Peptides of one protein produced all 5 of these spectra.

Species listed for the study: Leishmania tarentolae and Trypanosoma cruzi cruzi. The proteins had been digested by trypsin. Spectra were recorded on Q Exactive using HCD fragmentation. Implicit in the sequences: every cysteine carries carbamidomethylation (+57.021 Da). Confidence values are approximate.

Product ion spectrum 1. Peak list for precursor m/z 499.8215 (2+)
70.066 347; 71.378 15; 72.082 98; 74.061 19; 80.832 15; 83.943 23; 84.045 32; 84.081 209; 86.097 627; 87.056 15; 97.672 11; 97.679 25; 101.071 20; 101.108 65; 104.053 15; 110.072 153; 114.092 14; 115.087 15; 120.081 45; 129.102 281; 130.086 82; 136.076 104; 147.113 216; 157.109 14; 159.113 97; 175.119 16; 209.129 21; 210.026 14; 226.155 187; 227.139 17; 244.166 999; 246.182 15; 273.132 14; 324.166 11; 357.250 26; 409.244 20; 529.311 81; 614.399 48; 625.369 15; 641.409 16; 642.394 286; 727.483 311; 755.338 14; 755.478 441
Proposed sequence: RLSTALIPK [0.99]
Peak assignments: 70.066 -> immonium P, 74.061 -> immonium T, 84.081 -> immonium K-17, 86.097 -> immonium L/I, 101.108 -> immonium K, 129.102 -> y1-18, 130.086 -> y1-17, 147.113 -> y1, 226.155 -> y2-18, 227.139 -> y2-17, 244.166 -> y2, 357.250 -> y3, 529.311 -> b5, 614.399 -> a6, 625.369 -> b6-17, 642.394 -> b6, 727.483 -> a7, 755.478 -> b7

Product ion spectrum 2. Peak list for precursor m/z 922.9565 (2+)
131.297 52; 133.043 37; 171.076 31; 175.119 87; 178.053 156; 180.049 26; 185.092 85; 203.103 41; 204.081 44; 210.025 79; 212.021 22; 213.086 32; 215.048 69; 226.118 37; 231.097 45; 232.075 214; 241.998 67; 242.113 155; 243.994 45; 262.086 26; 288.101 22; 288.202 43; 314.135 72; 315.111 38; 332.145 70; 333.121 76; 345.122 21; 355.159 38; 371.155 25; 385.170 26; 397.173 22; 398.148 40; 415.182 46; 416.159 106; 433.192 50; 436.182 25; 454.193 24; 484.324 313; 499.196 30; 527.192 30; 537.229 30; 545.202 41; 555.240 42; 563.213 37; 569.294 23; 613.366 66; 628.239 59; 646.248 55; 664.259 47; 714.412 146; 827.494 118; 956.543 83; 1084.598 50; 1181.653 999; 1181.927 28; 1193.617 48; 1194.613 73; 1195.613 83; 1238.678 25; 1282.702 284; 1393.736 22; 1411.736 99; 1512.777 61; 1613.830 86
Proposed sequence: ACTTETPQELTEPVLR [0.99]
Peak assignments: 133.043 -> immonium C(cam), 175.119 -> y1, 185.092 -> int TT-18, 203.103 -> int TT, 204.081 -> a2, 213.086 -> int TE-18, 226.118 -> int PQ, 231.097 -> int TE, 232.075 -> b2, 262.086 -> int CT, 288.202 -> y2, 314.135 -> int TTE-18, 315.111 -> b3-18, 332.145 -> int TTE, 333.121 -> b3, 355.159 -> int PQE, 416.159 -> b4-18, 433.192 -> int TTET, 484.324 -> y4, 545.202 -> b5-18, 563.213 -> b5, 569.294 -> int PQELT, 613.366 -> y5, 646.248 -> b6-18, 664.259 -> b6, 714.412 -> y6, 827.494 -> y7, 956.543 -> y8, 1084.598 -> y9, 1181.653 -> y10, 1282.702 -> y11, 1393.736 -> y12-18, 1411.736 -> y12, 1512.777 -> y13, 1613.830 -> y14

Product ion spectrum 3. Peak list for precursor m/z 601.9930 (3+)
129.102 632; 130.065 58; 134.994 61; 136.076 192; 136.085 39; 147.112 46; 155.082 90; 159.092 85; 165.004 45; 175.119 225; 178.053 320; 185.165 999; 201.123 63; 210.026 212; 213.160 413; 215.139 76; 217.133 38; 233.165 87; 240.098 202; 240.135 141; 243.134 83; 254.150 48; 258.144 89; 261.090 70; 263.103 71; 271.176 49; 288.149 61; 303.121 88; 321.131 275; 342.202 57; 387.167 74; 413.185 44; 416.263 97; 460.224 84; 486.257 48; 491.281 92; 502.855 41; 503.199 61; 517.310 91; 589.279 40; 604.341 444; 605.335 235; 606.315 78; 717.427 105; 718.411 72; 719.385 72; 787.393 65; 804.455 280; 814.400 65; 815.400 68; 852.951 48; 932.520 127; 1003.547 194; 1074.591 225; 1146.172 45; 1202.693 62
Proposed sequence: VLEMEKAAQSLSTLQR [0.99]
Peak assignments: 175.119 -> y1, 185.165 -> a2, 201.123 -> int SL, 213.160 -> b2, 215.139 -> int TL, 240.135 -> int EK-18, 243.134 -> int LE, 258.144 -> int EK, 261.090 -> int EM, 271.176 -> int KAA, 342.202 -> b3, 416.263 -> y3, 460.224 -> int MEKA, 517.310 -> y4, 604.341 -> y5, 717.427 -> y6, 804.455 -> y7, 852.951 -> y15^2, 932.520 -> y8, 1003.547 -> y9, 1074.591 -> y10, 1202.693 -> y11

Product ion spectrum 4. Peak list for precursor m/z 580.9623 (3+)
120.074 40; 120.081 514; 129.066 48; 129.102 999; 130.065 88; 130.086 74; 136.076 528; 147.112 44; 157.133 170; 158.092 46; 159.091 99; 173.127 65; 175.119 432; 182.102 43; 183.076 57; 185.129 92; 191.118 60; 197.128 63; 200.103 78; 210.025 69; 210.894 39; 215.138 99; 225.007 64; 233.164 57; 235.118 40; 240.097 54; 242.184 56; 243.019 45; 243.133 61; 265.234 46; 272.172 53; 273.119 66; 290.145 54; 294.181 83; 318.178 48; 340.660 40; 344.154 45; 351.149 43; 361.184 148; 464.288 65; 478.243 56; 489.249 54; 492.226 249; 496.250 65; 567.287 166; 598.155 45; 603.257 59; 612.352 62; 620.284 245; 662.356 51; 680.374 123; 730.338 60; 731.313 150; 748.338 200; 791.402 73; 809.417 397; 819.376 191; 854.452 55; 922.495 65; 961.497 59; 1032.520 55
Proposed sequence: GTHSLALELAQQMADR [0.99]
Peak assignments: 157.133 -> int LA-28, 158.092 -> y1-17, 175.119 -> y1, 185.129 -> int LA, 200.103 -> int AQ, 215.138 -> int LE-28, 243.133 -> int LE, 273.119 -> y2-17, 290.145 -> y2, 344.154 -> y3-17, 361.184 -> y3, 478.243 -> b5-18, 492.226 -> y4, 496.250 -> b5, 567.287 -> b6, 603.257 -> y5-17, 620.284 -> y5, 662.356 -> b7-18, 680.374 -> b7, 730.338 -> y6-18, 731.313 -> y6-17, 748.338 -> y6, 791.402 -> b8-18, 809.417 -> b8, 819.376 -> y7, 922.495 -> b9

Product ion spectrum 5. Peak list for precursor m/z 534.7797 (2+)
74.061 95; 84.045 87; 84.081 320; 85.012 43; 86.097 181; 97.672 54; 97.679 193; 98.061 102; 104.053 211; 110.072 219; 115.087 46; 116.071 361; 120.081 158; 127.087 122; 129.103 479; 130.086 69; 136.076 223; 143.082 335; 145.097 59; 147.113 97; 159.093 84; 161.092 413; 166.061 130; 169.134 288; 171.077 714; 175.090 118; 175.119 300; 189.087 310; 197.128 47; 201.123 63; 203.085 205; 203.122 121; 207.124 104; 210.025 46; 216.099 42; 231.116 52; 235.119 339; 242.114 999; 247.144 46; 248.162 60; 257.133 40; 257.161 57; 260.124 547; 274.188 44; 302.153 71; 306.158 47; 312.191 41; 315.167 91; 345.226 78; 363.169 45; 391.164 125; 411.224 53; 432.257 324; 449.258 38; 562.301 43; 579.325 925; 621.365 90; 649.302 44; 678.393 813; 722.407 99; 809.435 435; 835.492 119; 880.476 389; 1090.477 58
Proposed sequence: STAMVFSAVR [0.99]
Peak assignments: 74.061 -> immonium T, 104.053 -> immonium M, 120.081 -> immonium F, 161.092 -> a2, 171.077 -> b2-18, 175.090 -> int AM-28, 175.119 -> y1, 189.087 -> b2, 203.085 -> int AM, 203.122 -> int MV-28, 231.116 -> int MV, 242.114 -> b3-18, 247.144 -> int VF, 257.161 -> y2-17, 260.124 -> b3, 274.188 -> y2, 302.153 -> int AMV, 345.226 -> y3, 363.169 -> a4, 391.164 -> b4, 432.257 -> y4, 562.301 -> y5-17, 579.325 -> y5, 678.393 -> y6, 809.435 -> y7, 880.476 -> y8

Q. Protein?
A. Mitochondrial RNA binding complex 1 subunit (LtaPh_1615700, A0A640KEJ1, Leishmania tarentolae).

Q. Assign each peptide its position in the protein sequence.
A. ACTTETPQELTEPVLR (171-186), STAMVFSAVR (284-293), GTHSLALELAQQMADR (294-309), VLEMEKAAQSLSTLQR (391-406), RLSTALIPK (558-566).

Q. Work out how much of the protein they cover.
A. Residues covered: 67; residues in the protein: 571; coverage: 12%.